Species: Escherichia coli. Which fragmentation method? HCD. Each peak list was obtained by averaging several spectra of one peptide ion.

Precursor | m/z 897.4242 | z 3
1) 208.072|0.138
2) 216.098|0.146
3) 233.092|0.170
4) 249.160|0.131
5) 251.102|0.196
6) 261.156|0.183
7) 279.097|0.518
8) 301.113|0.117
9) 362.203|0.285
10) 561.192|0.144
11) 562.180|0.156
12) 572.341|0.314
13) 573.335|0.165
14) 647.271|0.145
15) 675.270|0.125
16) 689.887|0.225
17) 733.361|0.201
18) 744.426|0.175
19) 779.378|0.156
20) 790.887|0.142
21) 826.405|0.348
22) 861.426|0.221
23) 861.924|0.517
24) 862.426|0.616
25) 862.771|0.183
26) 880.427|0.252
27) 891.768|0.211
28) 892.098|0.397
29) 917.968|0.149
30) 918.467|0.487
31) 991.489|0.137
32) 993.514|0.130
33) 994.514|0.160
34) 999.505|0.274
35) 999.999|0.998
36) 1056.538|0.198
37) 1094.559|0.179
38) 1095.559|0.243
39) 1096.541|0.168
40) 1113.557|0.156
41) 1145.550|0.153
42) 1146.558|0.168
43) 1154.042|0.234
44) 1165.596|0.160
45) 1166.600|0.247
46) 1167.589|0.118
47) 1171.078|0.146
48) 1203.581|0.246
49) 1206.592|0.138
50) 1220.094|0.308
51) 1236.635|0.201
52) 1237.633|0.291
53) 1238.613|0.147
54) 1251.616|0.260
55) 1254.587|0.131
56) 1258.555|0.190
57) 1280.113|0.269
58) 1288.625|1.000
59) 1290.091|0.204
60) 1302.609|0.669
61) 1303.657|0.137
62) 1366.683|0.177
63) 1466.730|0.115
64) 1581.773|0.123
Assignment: YDAN[Deamidated]NIYLAAN[Deamidated]YGETRN[Deamidated]ATPITNK (85%); alternatively YDANN[Deamidated]IYLAAN[Deamidated]YGETRN[Deamidated]ATPITNK (5%); alternatively YDAN[Deamidated]NIYLAANYGETRN[Deamidated]ATPITN[Deamidated]K (5%)
Positional isomers that this scan does not fully resolve.
Modifications: deamidation on N4, deamidation on N11 and deamidation on N17
Formula: C117H176N30O43
Theoretical neutral mass: 2689.2508 Da
Explained intensity: 44%
Cleavages seen: 14 of 23
Marked peaks (top candidate):
261.156 → y2
362.203 → y3
572.341 → y5
744.426 → y7
733.361 → y13++
790.887 → y14++
826.405 → y15++
861.924 → y16++
918.467 → y17++
999.999 → y18++
1056.538 → y19++
1113.557 → y20++
1171.078 → y21++
1206.592 → y22++
279.097 → b2
991.489 → y18-NH3++
561.192 → b5-H2O
562.180 → b5-NH3
675.270 → b6-NH3
251.102 → a2
891.768 → prec-NH3+++
301.113 → int AN[Deamidated]N
862.426 → y16++ isotope
892.098 → prec-NH3+++ isotope